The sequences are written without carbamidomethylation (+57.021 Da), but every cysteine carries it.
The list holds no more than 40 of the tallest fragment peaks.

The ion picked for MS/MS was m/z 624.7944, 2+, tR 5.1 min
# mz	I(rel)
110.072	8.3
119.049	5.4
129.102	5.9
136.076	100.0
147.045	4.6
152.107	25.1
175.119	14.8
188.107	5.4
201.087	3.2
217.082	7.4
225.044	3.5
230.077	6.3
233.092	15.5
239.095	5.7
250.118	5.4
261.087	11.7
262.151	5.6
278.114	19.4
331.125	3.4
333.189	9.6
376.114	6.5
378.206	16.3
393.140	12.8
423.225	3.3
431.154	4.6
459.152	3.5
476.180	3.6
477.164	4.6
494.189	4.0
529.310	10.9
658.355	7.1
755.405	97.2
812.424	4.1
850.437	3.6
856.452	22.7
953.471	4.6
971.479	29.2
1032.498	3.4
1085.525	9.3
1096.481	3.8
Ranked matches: {"YNDTPEK[Crotonyl]ASR": "near certain, 99%"}
Chemical formula: C53H81N15O20; Error: -3.2 ppm; Bond coverage: 9 of 9; Source protein: 3-oxoacyl-[acyl-carrier-protein] synthase 1 (fabB, P0A953); Species: Escherichia coli
Fragment assignments: imm(Y) = 136.076; y6 = 755.405; y8 = 971.479; y7 = 856.452; b2 = 278.114; y6²⁺ = 378.206; y1 = 175.119; b3 = 393.140; b2-NH3 = 261.087; y4 = 529.310; y3 = 333.189; y9 = 1085.525; internal-DT = 217.082; y5 = 658.355; b3-NH3 = 376.114; internal-ND = 230.077; y2 = 262.151; a2 = 250.118; b4-NH3 = 477.164; y8-H2O = 953.471; b4 = 494.189; b4-H2O = 476.180; internal-NDT = 331.125; internal-PEK[Crotonyl] = 423.225

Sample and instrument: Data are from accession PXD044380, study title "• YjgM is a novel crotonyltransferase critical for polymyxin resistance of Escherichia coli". In terms of species, the sample is from Escherichia coli. Experimental condition: material: whole-cell protein; genotype: wild type; extract: crotonyl-lysine peptide enrichment. The proteins had been digested by trypsin. Instrument used: Q Exactive. Fragmentation used: HCD.